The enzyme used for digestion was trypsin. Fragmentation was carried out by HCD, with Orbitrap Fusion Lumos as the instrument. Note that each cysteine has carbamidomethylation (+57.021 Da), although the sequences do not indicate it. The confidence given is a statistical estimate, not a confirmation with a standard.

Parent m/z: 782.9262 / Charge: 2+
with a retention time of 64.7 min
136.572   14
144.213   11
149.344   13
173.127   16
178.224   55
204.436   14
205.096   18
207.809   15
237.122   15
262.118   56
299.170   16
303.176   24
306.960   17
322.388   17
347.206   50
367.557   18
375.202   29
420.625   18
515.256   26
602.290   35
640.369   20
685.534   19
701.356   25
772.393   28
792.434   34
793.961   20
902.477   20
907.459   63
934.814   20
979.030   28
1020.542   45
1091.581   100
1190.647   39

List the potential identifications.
{"FGGLVALDSVNFGIR": "almost certain, 99%"}

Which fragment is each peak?
mz,ion
205.096,b2
262.118,b3
347.206,a4
375.202,b4
792.434,y7
907.459,y8
1020.542,y9
1091.581,y10
1190.647,y11
Likely co-fragmented peptide: EILANVPTPENAVLLAVSPDQR, 3+, precursor 782.76. Ions: y2 303.176, y4 515.256, y5 602.290, b6 640.369, y6 701.356, y7 772.393